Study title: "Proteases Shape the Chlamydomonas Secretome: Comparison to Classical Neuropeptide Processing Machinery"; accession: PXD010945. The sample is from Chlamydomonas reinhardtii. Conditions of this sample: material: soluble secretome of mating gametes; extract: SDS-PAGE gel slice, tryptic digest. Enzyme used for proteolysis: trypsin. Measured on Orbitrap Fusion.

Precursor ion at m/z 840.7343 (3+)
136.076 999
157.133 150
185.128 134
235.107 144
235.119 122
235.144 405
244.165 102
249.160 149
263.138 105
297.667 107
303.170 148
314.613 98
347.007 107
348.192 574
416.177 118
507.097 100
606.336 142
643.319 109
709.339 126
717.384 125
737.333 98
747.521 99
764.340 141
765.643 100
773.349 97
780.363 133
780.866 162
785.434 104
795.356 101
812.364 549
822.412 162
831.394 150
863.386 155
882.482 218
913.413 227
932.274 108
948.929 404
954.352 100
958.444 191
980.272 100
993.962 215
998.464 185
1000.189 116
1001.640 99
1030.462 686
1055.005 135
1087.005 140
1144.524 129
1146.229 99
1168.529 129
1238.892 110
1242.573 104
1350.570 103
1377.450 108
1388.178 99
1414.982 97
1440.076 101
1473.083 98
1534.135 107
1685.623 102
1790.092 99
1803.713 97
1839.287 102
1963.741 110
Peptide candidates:
1) LAYLYATTPHM(+15.99)FSGESEVAFNR, 90%
Elemental formula: C114H166N28O35S
Monoisotopic mass: 2519.1791 Da
Error: +0.8 ppm
Matched intensity: 49%
Bond coverage: 9 of 21
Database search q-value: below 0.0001
Species: Chlamydomonas reinhardtii
Observed mass: 2519.181 Da
Fragment matches:
  136.076 Y immonium
  157.133 a2
  185.128 b2
  235.107 int. AY
  235.119 int. PH
  348.192 b3
  606.336 y5
  780.363 y14-64^2+
  780.866 y14-64^2+ isotope
  812.364 y14^2+
  822.412 y7
  913.413 y16^2+
  948.929 y17^2+
  998.464 b18-18^2+
  1030.462 y18^2+
  1055.005 y19-64^2+
  1087.005 y19^2+
  1168.529 y20^2+
  1242.573 y11